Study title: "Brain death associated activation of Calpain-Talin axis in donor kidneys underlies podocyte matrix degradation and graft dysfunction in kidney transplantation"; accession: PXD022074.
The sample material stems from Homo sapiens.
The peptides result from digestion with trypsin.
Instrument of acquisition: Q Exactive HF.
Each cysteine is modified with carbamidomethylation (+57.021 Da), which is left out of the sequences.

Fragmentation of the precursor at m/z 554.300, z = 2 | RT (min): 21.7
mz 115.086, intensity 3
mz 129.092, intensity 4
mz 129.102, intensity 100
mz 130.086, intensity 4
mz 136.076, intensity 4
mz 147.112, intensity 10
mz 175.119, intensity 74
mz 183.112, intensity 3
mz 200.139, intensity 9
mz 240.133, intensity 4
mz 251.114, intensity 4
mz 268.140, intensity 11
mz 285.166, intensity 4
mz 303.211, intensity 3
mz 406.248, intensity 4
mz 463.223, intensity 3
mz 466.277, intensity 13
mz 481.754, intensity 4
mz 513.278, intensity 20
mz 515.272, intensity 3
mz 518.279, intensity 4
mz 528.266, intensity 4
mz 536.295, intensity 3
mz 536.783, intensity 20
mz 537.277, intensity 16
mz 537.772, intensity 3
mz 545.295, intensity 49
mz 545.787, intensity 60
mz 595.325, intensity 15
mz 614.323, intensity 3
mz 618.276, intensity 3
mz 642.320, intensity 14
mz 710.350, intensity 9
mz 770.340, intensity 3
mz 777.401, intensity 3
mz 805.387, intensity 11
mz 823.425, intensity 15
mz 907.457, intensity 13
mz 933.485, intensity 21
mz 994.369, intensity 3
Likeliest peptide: QRLDEYKR, 99%
Formula: C47H78N16O15 | Calculated monoisotopic mass: 1106.5833 Da | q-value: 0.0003 | Protein: Sarcosine dehydrogenase, mitochondrial (SARDH, Q9UL12) | Species: Homo sapiens | Precursor neutral mass: 1106.585 Da
Ions assigned:
mz 115.086, intensity 3, annotation ?
mz 129.092, intensity 4, annotation ?
mz 129.102, intensity 100, annotation ?
mz 130.086, intensity 4, annotation ?
mz 136.076, intensity 4, annotation immonium Y
mz 147.112, intensity 10, annotation ?
mz 175.119, intensity 74, annotation y1
mz 183.112, intensity 3, annotation ?
mz 200.139, intensity 9, annotation ?
mz 240.133, intensity 4, annotation ?
mz 251.114, intensity 4, annotation ?
mz 268.140, intensity 11, annotation b2-NH3
mz 285.166, intensity 4, annotation b2
mz 303.211, intensity 3, annotation y2
mz 406.248, intensity 4, annotation ?
mz 463.223, intensity 3, annotation ?
mz 466.277, intensity 13, annotation y3
mz 481.754, intensity 4, annotation y7-NH3++
mz 513.278, intensity 20, annotation b4
mz 515.272, intensity 3, annotation ?
mz 518.279, intensity 4, annotation ?
mz 528.266, intensity 4, annotation ?
mz 536.295, intensity 3, annotation ?
mz 536.783, intensity 20, annotation ?
mz 537.277, intensity 16, annotation ?
mz 537.772, intensity 3, annotation ?
mz 545.295, intensity 49, annotation precursor-H2O++
mz 545.787, intensity 60, annotation precursor-NH3++
mz 595.325, intensity 15, annotation y4
mz 614.323, intensity 3, annotation a5
mz 618.276, intensity 3, annotation ?
mz 642.320, intensity 14, annotation b5
mz 710.350, intensity 9, annotation y5
mz 770.340, intensity 3, annotation ?
mz 777.401, intensity 3, annotation ?
mz 805.387, intensity 11, annotation b6
mz 823.425, intensity 15, annotation y6
mz 907.457, intensity 13, annotation ?
mz 933.485, intensity 21, annotation b7
mz 994.369, intensity 3, annotation ?